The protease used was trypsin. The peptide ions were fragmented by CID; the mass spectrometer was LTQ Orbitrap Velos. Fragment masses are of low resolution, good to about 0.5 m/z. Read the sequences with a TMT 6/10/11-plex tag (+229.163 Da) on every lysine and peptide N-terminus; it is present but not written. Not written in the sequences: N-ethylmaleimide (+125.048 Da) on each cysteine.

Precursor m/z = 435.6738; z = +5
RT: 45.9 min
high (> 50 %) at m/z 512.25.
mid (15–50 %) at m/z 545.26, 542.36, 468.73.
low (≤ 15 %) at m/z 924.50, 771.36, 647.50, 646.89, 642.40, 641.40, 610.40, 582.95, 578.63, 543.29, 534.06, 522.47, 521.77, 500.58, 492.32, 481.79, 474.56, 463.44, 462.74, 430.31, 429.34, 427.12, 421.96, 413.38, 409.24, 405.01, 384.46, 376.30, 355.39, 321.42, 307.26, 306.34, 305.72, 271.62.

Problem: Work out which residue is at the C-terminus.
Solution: Lysine, symbol K.

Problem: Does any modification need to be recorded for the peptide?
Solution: No reportable modification.

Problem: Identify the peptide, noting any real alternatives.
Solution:
* AQLVLQHIPHVVPHK (99%)

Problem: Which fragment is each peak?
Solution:
ion	m/z
y3^2	305.72
b2	429.34
b2 isotope	430.31
y10-NH3^3	468.73
y10^3	474.56
y11^3	512.25
y7^2	521.77
b3	542.36
b3 isotope	543.29
y12^3	545.26
y8^2	578.63
y13^3	582.95
y3	610.40
b4	641.40
b4 isotope	642.40
y9^2	646.89

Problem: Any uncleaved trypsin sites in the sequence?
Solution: None were missed.

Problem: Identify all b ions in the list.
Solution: b2, b3 and b4.

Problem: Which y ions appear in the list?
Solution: y3, y7, y8, y9, y10, y11, y12 and y13.